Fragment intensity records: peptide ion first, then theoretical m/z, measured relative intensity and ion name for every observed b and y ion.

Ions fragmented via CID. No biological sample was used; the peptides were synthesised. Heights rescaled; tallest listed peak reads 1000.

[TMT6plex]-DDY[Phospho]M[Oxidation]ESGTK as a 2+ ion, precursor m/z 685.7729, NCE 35
(248.160,80) y2
(305.182,60) y3
(345.197,70) b1
(392.214,300) y4
(456.164,20) y7^2
(460.224,260) b2
(513.678,20) y8^2
(521.257,50) y5
(668.292,1000) y6
(703.254,70) b3
(850.289,50) b4
(911.322,150) y7
(979.332,260) b5
(1026.349,60) y8
(1066.364,40) b6
(1123.385,60) b7
(1224.433,50) b8

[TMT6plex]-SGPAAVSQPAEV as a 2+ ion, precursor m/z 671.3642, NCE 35
(247.129,20) y2
(415.219,530) y4
(542.314,20) b4
(543.277,30) y5
(613.351,170) b5
(630.309,130) y6
(712.419,250) b6
(729.378,30) y7
(799.451,60) b7
(800.415,30) y8
(927.510,1000) b8
(1095.600,40) b10

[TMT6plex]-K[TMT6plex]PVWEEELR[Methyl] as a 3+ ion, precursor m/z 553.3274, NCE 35
(189.135,70) y1
(280.656,130) y4^2
(294.218,140) b1^2
(302.219,290) y2
(342.744,20) b2^2
(392.278,70) b3^2
(431.261,40) y3
(485.318,70) b4^2
(536.277,100) y8^2
(560.304,30) y4
(587.428,90) b1
(614.361,220) b6^2
(678.882,1000) b7^2
(689.346,50) y5
(735.424,110) b8^2
(783.549,10) b3
(875.426,80) y6
(1071.547,120) y8

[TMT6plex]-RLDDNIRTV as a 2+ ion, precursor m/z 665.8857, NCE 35
(365.208,41) b4^2
(375.235,21) y3
(386.271,93) b1
(422.230,31) b5^2
(478.772,21) b6^2
(488.319,41) y4
(499.355,52) b2
(556.822,237) b7^2
(602.362,1000) y5
(607.346,134) b8^2
(614.382,639) b3
(717.389,598) y6
(729.409,990) b4
(832.416,41) y7
(843.452,41) b5
(945.500,113) y8
(956.536,31) b6

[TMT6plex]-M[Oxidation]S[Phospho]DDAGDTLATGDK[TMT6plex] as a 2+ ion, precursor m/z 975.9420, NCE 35
(376.276,590) y1
(377.206,180) b1
(491.303,40) y2
(525.287,10) y8^2
(544.204,60) b2
(548.324,140) y3
(589.317,10) y10^2
(649.372,170) y4
(659.231,180) b3
(704.344,10) y12^2
(720.409,210) y5
(774.258,320) b4
(787.843,70) y13^2
(833.493,110) y6
(845.295,160) b5
(902.316,80) b6
(934.541,1000) y7
(1017.343,310) b7
(1049.568,60) y8
(1106.589,170) y9
(1118.391,20) b8
(1177.626,440) y10
(1231.475,30) b9
(1292.653,240) y11
(1302.512,60) b10
(1403.560,10) b11
(1407.680,100) y12
(1460.581,30) b12
(1574.678,20) y13
(1575.608,120) b13